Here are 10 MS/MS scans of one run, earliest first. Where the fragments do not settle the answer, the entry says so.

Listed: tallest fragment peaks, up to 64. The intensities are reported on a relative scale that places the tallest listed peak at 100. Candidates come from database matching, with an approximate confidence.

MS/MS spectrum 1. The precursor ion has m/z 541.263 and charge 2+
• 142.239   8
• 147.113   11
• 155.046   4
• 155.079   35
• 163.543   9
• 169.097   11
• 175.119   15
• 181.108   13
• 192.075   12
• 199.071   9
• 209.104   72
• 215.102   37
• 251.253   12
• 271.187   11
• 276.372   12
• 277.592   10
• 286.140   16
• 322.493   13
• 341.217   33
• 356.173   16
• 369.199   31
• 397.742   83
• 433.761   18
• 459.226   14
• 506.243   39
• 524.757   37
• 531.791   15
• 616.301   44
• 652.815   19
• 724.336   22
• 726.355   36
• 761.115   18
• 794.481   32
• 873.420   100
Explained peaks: 175.119 = y1, 181.108 = a2, 209.104 = b2, 356.173 = b3, 369.199 = y3, 726.355 = y6, 873.420 = y7
Proposed sequence: AHFELDHGR
Reliability: confident, 98%
Lower-ranked matches: none
Elemental formula: C47H68N16O14 | Theoretical neutral mass: 1080.5101 Da | Backbone bonds with an ion: 4 of 8 | Residues the ladder does not order: A1-H2, E4-D6, H7-G8

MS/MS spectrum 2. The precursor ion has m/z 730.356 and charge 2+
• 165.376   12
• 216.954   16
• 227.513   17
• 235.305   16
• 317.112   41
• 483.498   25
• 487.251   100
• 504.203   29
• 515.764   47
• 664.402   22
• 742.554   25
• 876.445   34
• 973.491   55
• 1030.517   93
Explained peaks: 317.112 = b3, 487.251 = y8 2+, 515.764 = y9 2+, 876.445 = y7, 973.491 = y8, 1030.517 = y9
Proposed sequence: SDNIGPPQPNQHR
Reliability: fairly confident, 90%
Lower-ranked matches: none
Elemental formula: C60H94N22O21 | Theoretical neutral mass: 1458.6964 Da | Backbone bonds with an ion: 4 of 12 | Residues the ladder does not order: S1-N3, P7-R13

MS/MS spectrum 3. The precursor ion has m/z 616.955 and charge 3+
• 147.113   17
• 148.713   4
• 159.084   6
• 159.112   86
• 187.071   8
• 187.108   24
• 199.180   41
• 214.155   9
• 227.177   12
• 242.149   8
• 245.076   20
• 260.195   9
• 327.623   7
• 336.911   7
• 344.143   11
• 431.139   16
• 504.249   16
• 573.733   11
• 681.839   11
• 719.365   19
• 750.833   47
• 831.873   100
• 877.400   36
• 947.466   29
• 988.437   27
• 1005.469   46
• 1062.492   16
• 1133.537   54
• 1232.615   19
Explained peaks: 147.113 = y1, 159.112 = a2, 187.071 = int(GE), 187.108 = b2, 245.076 = int(ED), 344.143 = int(DEV), 431.139 = int(GEDE), 719.365 = y7, 831.873 = y16 2+, 947.466 = y9, 1062.492 = y10, 1133.537 = y11, 1232.615 = y12
Proposed sequence: SVGEDEVADDLNASGDKK
Reliability: fairly confident, 90%
Lower-ranked matches: none
Elemental formula: C74H121N21O34 | Theoretical neutral mass: 1847.8385 Da | Backbone bonds with an ion: 7 of 17 | Residues the ladder does not order: S1-V2, G3-E6, D10-L11, N12-K17

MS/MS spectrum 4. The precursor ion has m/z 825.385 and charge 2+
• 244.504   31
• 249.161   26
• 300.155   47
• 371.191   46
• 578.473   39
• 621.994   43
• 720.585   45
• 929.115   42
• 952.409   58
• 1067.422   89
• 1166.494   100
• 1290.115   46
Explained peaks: 300.155 = b3, 371.191 = b4, 1067.422 = y10, 1166.494 = y11
Proposed sequence: LADAIVDDTDSSTGNR
Reliability: fairly confident, 90%
Lower-ranked matches: none
Elemental formula: C65H108N20O30 | Theoretical neutral mass: 1648.7540 Da | Backbone bonds with an ion: 4 of 15 | Residues the ladder does not order: L1-D3, D7-R16

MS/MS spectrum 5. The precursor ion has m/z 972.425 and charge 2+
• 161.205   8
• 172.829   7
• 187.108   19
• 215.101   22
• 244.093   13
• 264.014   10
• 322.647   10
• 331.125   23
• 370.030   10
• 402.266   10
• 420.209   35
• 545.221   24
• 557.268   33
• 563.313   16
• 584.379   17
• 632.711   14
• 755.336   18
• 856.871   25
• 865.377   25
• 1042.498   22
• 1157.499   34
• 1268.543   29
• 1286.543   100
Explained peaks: 187.108 = a2, 215.101 = b2, 244.093 = int(DQ), 331.125 = int(SDQ), 420.209 = y4, 545.221 = b5, 557.268 = y5, 755.336 = y13-H2O 2+, 856.871 = y15-NH3 2+, 865.377 = y15 2+, 1042.498 = y9, 1157.499 = y10, 1268.543 = y11-H2O, 1286.543 = y11
Proposed sequence: DVSDQIEDEDQLHGTDK
Reliability: fairly confident, 90%
Lower-ranked matches: none
Elemental formula: C78H122N22O36 | Theoretical neutral mass: 1942.8392 Da | Backbone bonds with an ion: 7 of 16 | Residues the ladder does not order: D1-V2, S3-Q5, E9-L12, G14-K17

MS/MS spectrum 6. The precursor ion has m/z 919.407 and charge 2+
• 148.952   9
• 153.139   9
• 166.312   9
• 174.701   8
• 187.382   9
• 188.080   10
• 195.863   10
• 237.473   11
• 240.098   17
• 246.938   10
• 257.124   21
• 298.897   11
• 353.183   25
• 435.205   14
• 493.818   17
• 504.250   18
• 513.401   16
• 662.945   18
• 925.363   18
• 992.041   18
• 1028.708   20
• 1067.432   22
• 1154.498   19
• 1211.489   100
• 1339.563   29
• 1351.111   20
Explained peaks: 257.124 = int(QQ), 353.183 = b3-H2O, 435.205 = y3, 925.363 = y7, 1067.432 = y9, 1154.498 = y10, 1211.489 = y11, 1339.563 = y12
Proposed sequence: ELQQQGSAATEMEMER
Reliability: fairly confident, 90%
Lower-ranked matches: none
Elemental formula: C72H120N22O30S2 | Theoretical neutral mass: 1836.7982 Da | Backbone bonds with an ion: 6 of 15 | Residues the ladder does not order: E1-Q4, T10-E13, M14-R16

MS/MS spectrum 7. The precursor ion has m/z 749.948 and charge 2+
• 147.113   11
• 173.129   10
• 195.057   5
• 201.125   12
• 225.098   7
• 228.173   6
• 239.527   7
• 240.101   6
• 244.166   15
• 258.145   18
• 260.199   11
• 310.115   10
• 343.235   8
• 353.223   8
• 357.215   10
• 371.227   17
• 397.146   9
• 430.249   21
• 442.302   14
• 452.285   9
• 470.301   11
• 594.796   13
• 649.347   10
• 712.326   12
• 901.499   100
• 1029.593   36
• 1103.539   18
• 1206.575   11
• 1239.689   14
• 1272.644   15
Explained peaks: 147.113 = y1, 173.129 = int(SL-CO), 201.125 = int(SL), 228.173 = int(VK), 258.145 = b3, 260.199 = y2, 343.235 = a4, 353.223 = b4-H2O, 357.215 = int(GSLV), 371.227 = b4, 442.302 = a5, 452.285 = b5-H2O, 470.301 = b5, 901.499 = y8, 1029.593 = y9, 1239.689 = b12
Proposed sequence: LGSLVKPETVSQLK
Reliability: fairly confident, 90%
Lower-ranked matches: none
Elemental formula: C67H119N17O21 | Theoretical neutral mass: 1497.8766 Da | Backbone bonds with an ion: 6 of 13 | Residues the ladder does not order: L1-S3, P7-Q12

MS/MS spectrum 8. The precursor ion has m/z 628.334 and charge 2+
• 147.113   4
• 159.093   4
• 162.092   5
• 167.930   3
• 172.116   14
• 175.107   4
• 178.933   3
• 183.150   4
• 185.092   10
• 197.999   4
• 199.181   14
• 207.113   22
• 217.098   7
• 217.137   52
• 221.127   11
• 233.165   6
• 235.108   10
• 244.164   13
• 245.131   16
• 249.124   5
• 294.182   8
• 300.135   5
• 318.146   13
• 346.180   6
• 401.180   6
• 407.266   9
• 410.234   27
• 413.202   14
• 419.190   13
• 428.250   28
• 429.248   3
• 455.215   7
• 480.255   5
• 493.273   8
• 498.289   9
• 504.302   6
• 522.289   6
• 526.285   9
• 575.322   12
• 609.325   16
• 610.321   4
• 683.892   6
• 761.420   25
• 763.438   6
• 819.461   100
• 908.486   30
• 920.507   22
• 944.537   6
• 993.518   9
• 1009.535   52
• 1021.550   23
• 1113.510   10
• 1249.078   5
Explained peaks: 147.113 = y1, 207.113 = a2, 217.098 = b2-H2O, 235.108 = b2, 294.182 = y2, 318.146 = b3-H2O, 407.266 = y3, 410.234 = y7 2+, 413.202 = int(PLSD), 419.190 = b4-H2O, 522.289 = y4, 526.285 = int(PLSDI), 609.325 = y5, 819.461 = y7, 920.507 = y8, 1021.550 = y9
Proposed sequence: FSTTPLSDIFK
Reliability: confident, 99%
Lower-ranked matches: none
Elemental formula: C59H90N12O18 | Theoretical neutral mass: 1254.6496 Da | Backbone bonds with an ion: 8 of 10 | Residues the ladder does not order: F1-S2, P5-L6

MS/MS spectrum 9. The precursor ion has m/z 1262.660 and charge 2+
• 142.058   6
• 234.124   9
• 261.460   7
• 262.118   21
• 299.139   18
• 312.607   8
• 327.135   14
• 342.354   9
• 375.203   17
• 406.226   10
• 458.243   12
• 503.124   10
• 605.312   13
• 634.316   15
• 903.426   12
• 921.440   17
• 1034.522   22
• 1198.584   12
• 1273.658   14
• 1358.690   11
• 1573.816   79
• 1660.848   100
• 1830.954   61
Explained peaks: 234.124 = a2, 262.118 = b2, 375.203 = b3, 406.226 = y4, 458.243 = b4-H2O, 605.312 = b5-H2O, 634.316 = y6, 903.426 = y8-H2O, 921.440 = y8, 1034.522 = y9, 1573.816 = y14, 1660.848 = y15, 1830.954 = y17
Proposed sequence: NFITFAGISPEITVLTWNNTASK
Reliability: fairly confident, 90%
Lower-ranked matches: none
Elemental formula: C116H178N28O35 | Theoretical neutral mass: 2523.3009 Da | Backbone bonds with an ion: 9 of 22 | Residues the ladder does not order: N1-F2, T4-A6, G7-I8, P10-V14, T16-W17, T20-K23

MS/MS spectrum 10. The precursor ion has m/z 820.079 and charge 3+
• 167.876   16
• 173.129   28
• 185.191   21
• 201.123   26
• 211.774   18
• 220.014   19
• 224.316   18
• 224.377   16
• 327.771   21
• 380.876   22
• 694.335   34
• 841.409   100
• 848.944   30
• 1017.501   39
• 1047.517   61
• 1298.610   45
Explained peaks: 173.129 = a2, 201.123 = b2, 694.335 = y6, 841.409 = y7, 1047.517 = b10, 1298.610 = y12
Proposed sequence: SLGLETPFAMIAGSEIFSLEMSK
Reliability: tentative, 60%
Lower-ranked matches: none

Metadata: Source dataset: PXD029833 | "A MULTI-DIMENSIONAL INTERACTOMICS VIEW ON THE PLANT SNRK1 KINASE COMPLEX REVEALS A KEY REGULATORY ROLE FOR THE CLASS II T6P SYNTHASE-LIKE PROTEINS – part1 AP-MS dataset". organism=Arabidopsis thaliana. Proteins were subjected to digestion with trypsin.